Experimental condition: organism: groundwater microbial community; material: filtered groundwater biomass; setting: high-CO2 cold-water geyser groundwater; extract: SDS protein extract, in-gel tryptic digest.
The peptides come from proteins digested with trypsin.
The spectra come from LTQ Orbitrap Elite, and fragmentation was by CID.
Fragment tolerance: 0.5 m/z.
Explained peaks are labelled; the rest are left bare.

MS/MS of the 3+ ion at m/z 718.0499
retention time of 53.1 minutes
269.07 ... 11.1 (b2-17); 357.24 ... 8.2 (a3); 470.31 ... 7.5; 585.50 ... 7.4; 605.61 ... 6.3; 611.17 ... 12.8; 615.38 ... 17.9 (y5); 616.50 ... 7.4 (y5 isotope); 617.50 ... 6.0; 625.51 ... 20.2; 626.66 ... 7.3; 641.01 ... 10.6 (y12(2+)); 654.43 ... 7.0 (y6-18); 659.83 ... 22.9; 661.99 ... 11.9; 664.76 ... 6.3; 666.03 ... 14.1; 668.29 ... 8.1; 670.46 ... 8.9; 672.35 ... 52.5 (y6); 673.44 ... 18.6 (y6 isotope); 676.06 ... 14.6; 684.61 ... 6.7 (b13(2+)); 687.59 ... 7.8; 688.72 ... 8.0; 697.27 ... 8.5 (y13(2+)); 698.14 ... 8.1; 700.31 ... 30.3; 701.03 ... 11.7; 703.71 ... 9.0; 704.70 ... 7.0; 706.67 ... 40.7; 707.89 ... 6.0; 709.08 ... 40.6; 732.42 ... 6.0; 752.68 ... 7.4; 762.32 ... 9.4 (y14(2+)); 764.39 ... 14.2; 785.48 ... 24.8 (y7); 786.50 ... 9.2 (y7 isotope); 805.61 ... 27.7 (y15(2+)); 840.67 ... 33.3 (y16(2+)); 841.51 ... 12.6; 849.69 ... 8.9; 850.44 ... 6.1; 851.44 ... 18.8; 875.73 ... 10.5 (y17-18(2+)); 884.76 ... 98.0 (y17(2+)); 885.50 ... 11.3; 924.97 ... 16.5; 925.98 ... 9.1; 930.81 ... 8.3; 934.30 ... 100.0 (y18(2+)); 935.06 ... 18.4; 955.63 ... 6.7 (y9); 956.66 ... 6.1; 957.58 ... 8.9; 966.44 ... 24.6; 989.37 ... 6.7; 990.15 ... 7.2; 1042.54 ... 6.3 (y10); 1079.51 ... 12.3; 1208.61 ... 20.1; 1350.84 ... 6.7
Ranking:
* RQ[+0.9840]VSASELHTSGILGPETLR: fair
* R[+0.9840]QVSASELHTSGILGPETLR: speculative
The doubt is over which residue is modified.
Precursor neutral mass: 2151.128 Da